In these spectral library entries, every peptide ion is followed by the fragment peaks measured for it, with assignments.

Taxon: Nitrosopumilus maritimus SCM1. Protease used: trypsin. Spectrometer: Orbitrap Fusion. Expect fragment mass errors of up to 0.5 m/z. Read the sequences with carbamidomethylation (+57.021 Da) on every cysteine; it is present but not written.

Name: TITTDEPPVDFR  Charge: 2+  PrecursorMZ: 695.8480
<129.11, 14>
<130.11, 6>
<175.12, 12> (y(1))
<185.19, 19>
<187.19, 97> (a(2))
<188.19, 10>
<198.05, 9>
<203.08, 14>
<204.14, 7>
<213.18, 10>
<215.18, 51> (b(2))
<216.16, 18>
<245.08, 6>
<298.26, 7> (b(3)-H2O)
<300.19, 11>
<311.21, 11>
<314.19, 5>
<316.22, 11> (b(3))
<317.27, 6>
<318.21, 8>
<322.20, 42> (y(2))
<329.21, 14>
<365.77, 11> (y(6)++)
<366.20, 8>
<399.24, 5> (b(4)-H2O)
<409.22, 6>
<413.27, 15>
<429.24, 6>
<430.21, 5>
<437.20, 8> (y(3))
<532.32, 10> (b(5))
<571.41, 5>
<590.38, 24>
<619.40, 8>
<630.44, 12>
<633.37, 16> (y(5))
<639.90, 7>
<687.42, 12>
<730.44, 100> (y(6))
<731.45, 28> (y(6) iso1)
<732.42, 7>
<767.48, 21>
<790.47, 10>
<819.47, 20>
<859.50, 24> (y(7))
<860.42, 9> (y(7) iso1)
<866.53, 19>
<877.03, 7>
<890.53, 19>
<891.49, 6>
<961.60, 15>
<962.49, 17>
<974.50, 28> (y(8))
<975.51, 12> (y(8) iso1)
<979.59, 10>
<1062.64, 37>
<1063.68, 30>
<1064.64, 6>
<1075.60, 24> (y(9))
<1076.61, 13> (y(9) iso1)
<1175.69, 8>
<1176.66, 68> (y(10))
<1177.61, 33> (y(10) iso1)
<1179.77, 19>
Confidence: confident, 99%

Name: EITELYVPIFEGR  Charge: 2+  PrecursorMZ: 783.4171
<129.11, 4>
<136.12, 5> (imm(Y))
<159.13, 3>
<175.12, 3> (y(1))
<197.12, 5>
<203.12, 3>
<213.16, 6>
<214.14, 4>
<215.18, 25> (a(2) or y(2)-NH3)
<217.03, 3>
<225.11, 5> (b(2)-H2O)
<231.13, 15>
<232.15, 7> (y(2))
<243.11, 14> (b(2))
<244.10, 5>
<249.19, 3>
<267.17, 3>
<277.17, 3>
<308.16, 8>
<311.22, 3>
<326.19, 15> (b(3)-H2O)
<333.22, 3>
<344.21, 16> (b(3))
<360.25, 3>
<406.19, 6>
<437.19, 8>
<455.22, 16> (b(4)-H2O)
<473.30, 15> (b(4))
<474.21, 4> (b(4) iso1)
<504.28, 3>
<505.32, 3>
<507.23, 4>
<508.24, 4> (y(4))
<550.31, 4>
<558.28, 4> (a(5))
<568.35, 9> (b(5)-H2O)
<569.40, 3> (b(5)-H2O iso1)
<586.31, 8> (b(5))
<591.22, 3>
<606.29, 3>
<618.33, 3>
<636.35, 4>
<700.42, 4> (y(6)-H2O)
<701.45, 3>
<717.40, 3>
<718.45, 100> (y(6))
<718.91, 3> (y(12)++)
<719.44, 30>
<731.41, 5> (b(6)-H2O)
<732.49, 3>
<749.40, 6> (b(6))
<758.34, 3>
<817.48, 43> (y(7))
<818.49, 14> (y(7) iso1)
<830.46, 3> (b(7)-H2O)
<853.97, 4>
<980.57, 88> (y(8))
<981.58, 29> (y(8) iso1)
<1093.66, 30> (y(9))
<1094.66, 18> (y(9) iso1)
<1222.65, 14> (y(10))
<1223.70, 7> (y(10) iso1)
<1323.77, 15> (y(11))
<1324.74, 11> (y(11) iso1)
Confidence: confident, 99%

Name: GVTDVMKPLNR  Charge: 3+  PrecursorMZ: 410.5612
<110.16, 4>
<120.16, 4>
<129.16, 100> (a(2))
<130.16, 14>
<147.16, 6>
<157.10, 14> (b(2))
<158.09, 5>
<159.14, 5>
<170.10, 3>
<171.10, 4>
<172.16, 3>
<173.18, 3>
<175.15, 9> (y(1))
<183.18, 3>
<187.20, 7>
<189.12, 4>
<199.20, 7>
<201.19, 5>
<203.14, 3>
<215.14, 4>
<217.17, 19>
<218.18, 3>
<227.17, 3>
<229.10, 3>
<235.17, 3>
<246.25, 5>
<250.22, 3>
<253.09, 2>
<255.21, 2>
<260.19, 7>
<272.22, 6> (y(2)-NH3)
<288.25, 4>
<289.21, 4>
<298.19, 3>
<314.26, 5> (y(5)++)
<314.76, 2>
<316.21, 17>
<317.24, 3>
<379.87, 3> (y(6)++)
<385.26, 3> (y(3)-NH3)
<402.30, 7> (y(3))
<429.35, 8> (y(7)++)
<429.92, 4>
<456.37, 3>
<482.36, 7> (y(4)-NH3)
<486.81, 7> (y(8)++)
<487.35, 5>
<499.39, 76> (y(4))
<500.38, 21> (y(4) iso1)
<514.38, 9>
<515.37, 4>
<537.38, 13> (y(9)++)
<537.87, 13>
<538.32, 3>
<575.37, 5>
<576.38, 3>
<610.40, 2>
<627.46, 22> (y(5))
<628.43, 9> (y(5) iso1)
<633.42, 3>
<634.45, 3>
<758.52, 21> (y(6))
<759.50, 10> (y(6) iso1)
<857.54, 6> (y(7))
Confidence: confident, 99%